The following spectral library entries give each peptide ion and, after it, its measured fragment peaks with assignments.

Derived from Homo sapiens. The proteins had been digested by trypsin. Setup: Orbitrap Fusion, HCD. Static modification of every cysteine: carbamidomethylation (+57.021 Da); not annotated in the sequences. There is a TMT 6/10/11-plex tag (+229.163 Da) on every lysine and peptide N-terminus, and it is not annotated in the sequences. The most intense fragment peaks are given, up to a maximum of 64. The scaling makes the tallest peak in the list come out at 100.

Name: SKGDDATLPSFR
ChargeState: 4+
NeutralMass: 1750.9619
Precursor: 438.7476
mzs: [120.080,136.076,152.071,157.097,158.092,175.118,185.093,207.113,218.119,226.271,229.129,230.170,248.181,253.639,263.139,305.159,322.186,359.211,366.243,376.275,381.722,403.239,409.218,418.250,423.759,429.235,432.254,445.278,458.282,460.744,467.781,472.267,474.740,480.771,481.271,488.267,489.243,489.359,502.790,506.270,507.266,515.338,516.789,527.301,532.335,545.304,546.315,553.317,555.319,558.306,562.379,567.312,614.373,615.369,618.367,632.381,633.384,666.398,719.377,734.433,744.418,761.423,762.427,804.406]
intensities: [11,4,3,4,5,16,4,6,4,10,6,27,8,20,3,4,5,13,3,52,4,6,17,9,18,5,4,5,11,13,3,3,10,7,100,3,8,7,3,63,13,5,30,7,5,17,4,18,4,27,6,19,4,10,3,3,11,5,3,6,5,3,15,3]
label: ["imm. F",null,null,"PS-CO internal","y1-NH3","y1","PS internal",null,null,null,null,"intact tag",null,"y4 2+",null,"y2-NH3","y2",null,"b3 2+",null,null,null,"y3",null,"b4 2+",null,null,null,null,null,null,"b5-H2O 2+",null,null,"b5 2+",null,"y4-NH3",null,null,"y4",null,null,"b6 2+",null,null,null,null,null,null,"b7-H2O 2+",null,"b7 2+",null,null,null,null,null,null,null,null,null,null,null,null]
Match confidence: 0.99

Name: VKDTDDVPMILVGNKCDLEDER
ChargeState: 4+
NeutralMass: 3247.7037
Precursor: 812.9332
mzs: [120.080,136.075,138.055,153.102,175.118,201.105,229.099,230.170,248.180,304.161,329.237,342.184,343.253,376.275,401.264,419.188,455.264,509.301,523.344,526.299,530.825,557.812,566.314,566.814,602.359,616.349,661.311,664.875,670.410,716.398,730.395,732.850,769.482,782.384,786.940,804.410,804.959,838.927,857.453,895.473,903.457,956.528,960.990,975.502,977.512,978.508,1009.517,1031.202,1031.841,1032.203,1059.057,1132.623,1161.536,1231.686,1260.620,1283.685,1373.690,1408.666,1464.693,1467.801,1468.792,1469.799,1471.809,1714.908]
intensities: [4,5,4,4,22,9,17,37,8,63,4,11,6,8,24,5,5,14,4,4,5,4,8,100,5,31,14,17,5,4,25,7,4,8,9,8,4,8,5,7,5,4,4,6,4,5,17,5,7,9,4,22,7,9,7,4,4,3,8,5,8,9,7,4]
label: [null,null,null,null,"y1","PM-CO internal","PM internal","intact tag",null,"y2","b1","PMI internal",null,null,"b3 2+","y3","PMIL internal","b5 2+",null,null,null,"b6-H2O 2+",null,"b6 2+",null,"b7 2+","y5","b8 2+",null,null,"b9 2+","y10 2+",null,"y11 2+","b10 2+",null,null,"y12 2+",null,"y13 2+",null,null,"y14 2+",null,null,null,"y15 2+",null,null,null,"y16 2+","b6",null,"b7",null,null,null,null,"y10",null,null,null,null,null]
Match confidence: 0.99

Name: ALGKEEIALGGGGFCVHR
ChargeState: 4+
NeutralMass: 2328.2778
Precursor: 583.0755
mzs: [120.080,136.075,158.092,175.118,177.102,186.087,193.097,193.634,226.255,226.287,230.170,241.081,248.180,249.123,277.115,278.112,293.672,295.150,312.177,317.201,359.211,376.275,411.246,414.788,458.281,461.209,479.310,487.307,504.332,515.302,529.832,543.296,543.830,571.272,572.247,586.366,586.877,589.266,600.372,605.380,621.893,628.389,635.890,656.380,660.303,700.365,701.364,716.412,734.422,771.331,775.362,784.435,786.454,789.346,806.474,814.447,815.461,832.389,889.410,936.412,946.427,961.525,1042.513,1059.516]
intensities: [100,28,6,29,4,5,5,7,5,5,23,9,10,6,7,5,4,5,7,11,6,25,7,10,13,18,17,7,14,7,12,46,68,12,9,15,6,11,34,19,6,5,34,19,27,5,88,6,6,5,4,9,5,20,5,32,6,5,7,13,24,5,6,6]
label: ["imm. F",null,"y1-NH3","y1",null,null,null,null,null,null,"intact tag",null,null,null,null,null,null,"y2-NH3","y2",null,null,null,"y3","b4 2+",null,null,"b5 2+",null,null,null,null,null,"b6 2+","y4",null,null,null,null,"b7 2+",null,null,null,"b8 2+",null,null,null,null,null,null,null,"y6",null,null,null,"b13 2+",null,null,"y7","y8",null,"y9",null,null,"y10"]
Match confidence: 0.99

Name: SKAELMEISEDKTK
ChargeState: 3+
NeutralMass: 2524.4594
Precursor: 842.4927
mzs: [120.080,136.076,155.126,157.133,159.133,173.150,175.118,175.156,188.160,226.263,230.169,248.180,376.275,415.290,417.794,437.770,457.298,475.309,477.321,494.313,531.318,559.837,572.321,603.375,624.356,639.887,674.462,676.454,685.399,742.445,768.439,786.455,790.430,799.435,806.890,824.458,825.458,834.585,836.496,836.824,874.543,987.626,1025.085,1089.547,1118.657,1148.651,1165.675,1166.693,1175.664,1176.661,1184.178,1184.678,1187.169,1247.716,1252.588,1456.658,1457.663,1458.667,1691.902,2209.214,2212.207,2215.238,2217.216,2218.259]
intensities: [9,8,7,8,9,9,25,8,7,23,100,14,28,8,42,15,7,9,14,10,10,6,39,6,26,11,8,8,14,9,6,22,8,11,65,8,17,14,9,17,13,7,7,7,9,10,15,11,8,18,46,77,25,15,7,6,7,10,18,9,6,8,7,8]
label: [null,null,null,null,null,null,null,null,null,null,"intact tag",null,"y1",null,"y3 2+","b4 2+",null,"y4 2+","y2","b5 2+","y5-NH3 2+","b6 2+",null,null,"b7 2+","y7 2+","b2",null,null,null,null,null,null,null,null,null,null,"y3","p-H2O 3+","p-NH3 3+","b4","b5","b12 2+",null,"b6","y6-NH3","y6",null,null,null,null,null,null,"b7",null,null,null,null,"b11",null,null,null,null,null]
Match confidence: 0.99

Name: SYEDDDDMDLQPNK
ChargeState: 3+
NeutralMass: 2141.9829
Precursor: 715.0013
mzs: [136.075,167.082,171.076,173.149,181.097,183.113,185.055,201.123,203.066,209.091,212.102,219.079,226.258,226.290,229.119,230.170,231.060,242.149,247.075,248.181,285.676,289.205,294.189,313.243,317.201,328.076,330.270,346.087,349.213,362.099,376.275,443.102,452.273,473.293,480.264,490.317,569.357,570.346,581.311,586.365,587.370,609.307,658.360,697.420,698.404,706.319,724.334,821.351,839.360,936.384,954.387,956.374,997.435,1051.401,1068.415,1069.413,1200.448,1243.499,1297.467,1314.470,1315.479,1316.084,1316.867,1428.570]
intensities: [2,2,2,2,2,1,1,11,2,2,2,6,2,1,3,32,9,4,9,4,2,2,16,1,7,2,2,5,6,3,26,1,4,5,10,28,2,3,3,3,100,18,2,4,15,2,18,2,15,2,17,1,2,7,2,53,3,2,4,1,40,1,1,2]
label: ["imm. Y",null,null,null,null,null,null,"DL-CO internal","DD-CO internal",null,"PN internal","DM-CO internal",null,null,"DL internal","intact tag","DD internal","LQ internal","DM internal",null,"y3-NH3 2+","a1","y3 2+",null,"b1",null,null,"DDD internal",null,"DDM internal","y1",null,"a2","y2-NH3","b2","y2","y3-H2O","y3-NH3","a3",null,"y3","b3",null,"y4-H2O","y4-NH3","b4-H2O","b4","b5-H2O","b5","b6-H2O","b6",null,null,"b7-H2O",null,"b7","b8",null,"b9-H2O",null,"b9",null,null,"b10"]
Match confidence: 0.99